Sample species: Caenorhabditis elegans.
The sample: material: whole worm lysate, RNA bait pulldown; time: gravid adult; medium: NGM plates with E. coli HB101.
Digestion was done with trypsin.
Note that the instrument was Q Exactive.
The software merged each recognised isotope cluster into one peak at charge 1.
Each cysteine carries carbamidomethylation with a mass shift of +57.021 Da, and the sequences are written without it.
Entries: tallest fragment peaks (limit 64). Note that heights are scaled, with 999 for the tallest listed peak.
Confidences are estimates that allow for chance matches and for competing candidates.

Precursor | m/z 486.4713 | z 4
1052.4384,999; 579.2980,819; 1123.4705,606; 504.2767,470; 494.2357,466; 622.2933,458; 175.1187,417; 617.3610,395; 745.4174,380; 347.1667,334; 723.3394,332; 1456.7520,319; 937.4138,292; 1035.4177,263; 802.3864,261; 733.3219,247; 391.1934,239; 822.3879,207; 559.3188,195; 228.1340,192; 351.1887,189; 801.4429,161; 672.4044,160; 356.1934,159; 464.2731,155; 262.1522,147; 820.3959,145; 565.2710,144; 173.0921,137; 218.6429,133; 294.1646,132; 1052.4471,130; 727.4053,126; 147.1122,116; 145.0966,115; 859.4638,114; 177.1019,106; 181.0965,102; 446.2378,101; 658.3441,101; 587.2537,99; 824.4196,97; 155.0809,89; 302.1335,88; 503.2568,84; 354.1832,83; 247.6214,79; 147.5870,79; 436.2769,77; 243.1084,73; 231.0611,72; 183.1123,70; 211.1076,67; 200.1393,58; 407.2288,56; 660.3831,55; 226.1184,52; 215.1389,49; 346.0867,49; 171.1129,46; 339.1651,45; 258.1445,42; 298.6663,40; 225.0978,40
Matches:
- RHGLDQDDDAPTGAFGDR 99%
Mods: none
Theoretical neutral mass: 1941.8565 Da
Error: -0.2 ppm
Share of listed intensity explained: 55%
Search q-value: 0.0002
From protein: Probable rRNA-processing protein EBP2 homolog (C18A3.3, Q09958)
Stretches of unproven order: R1-H2, G16-D17
Fragment annotation:
ion	m/z
y1	175.1187
y3	347.1667
y4	494.2357
y4++	247.6214
y5	565.2710
y6	622.2933
y7	723.3394
y8	820.3959
b2	294.1646
b2++	147.5870
b3	351.1887
b4	464.2731
b5	579.2980
b6++	354.1832
b7	822.3879
b8	937.4138
b9	1052.4384
b10	1123.4705
y8-H2O	802.3864
b9-NH3	1035.4177
a4	436.2769
internal-GL	171.1129
internal-DD	231.0611
internal-DDD	346.0867